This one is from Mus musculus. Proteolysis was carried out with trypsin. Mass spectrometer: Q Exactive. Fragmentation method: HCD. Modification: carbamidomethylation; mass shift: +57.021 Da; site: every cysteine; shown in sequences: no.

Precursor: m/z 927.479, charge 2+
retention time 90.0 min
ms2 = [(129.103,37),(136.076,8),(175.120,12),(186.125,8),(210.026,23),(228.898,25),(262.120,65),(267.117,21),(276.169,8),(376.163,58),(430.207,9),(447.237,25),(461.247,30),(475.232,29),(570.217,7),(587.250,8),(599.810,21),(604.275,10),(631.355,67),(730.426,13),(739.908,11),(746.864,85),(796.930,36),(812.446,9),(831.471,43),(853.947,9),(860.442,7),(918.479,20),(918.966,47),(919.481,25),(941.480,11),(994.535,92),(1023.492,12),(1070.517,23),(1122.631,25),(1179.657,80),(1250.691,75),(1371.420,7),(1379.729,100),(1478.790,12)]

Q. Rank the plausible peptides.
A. FNNVEAGKYTVGLGQTR (confidence 99%)

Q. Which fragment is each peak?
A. 175.120 = y1; 276.169 = y2; 461.247 = y4; 631.355 = y6; 730.426 = y7; 831.471 = y8; 994.535 = y9; 1122.631 = y10; 1179.657 = y11; 1250.691 = y12; 1379.729 = y13; 1478.790 = y14; 739.908 = y14²⁺; 796.930 = y15²⁺; 853.947 = y16²⁺; 262.120 = b2; 376.163 = b3; 475.232 = b4; 604.275 = b5; 1023.492 = b9; 587.250 = b5-NH3; 447.237 = a4; 918.479 = parent-H2O²⁺; 918.966 = parent-NH3²⁺; 186.125 = GK internal; 136.076 = imm(Y)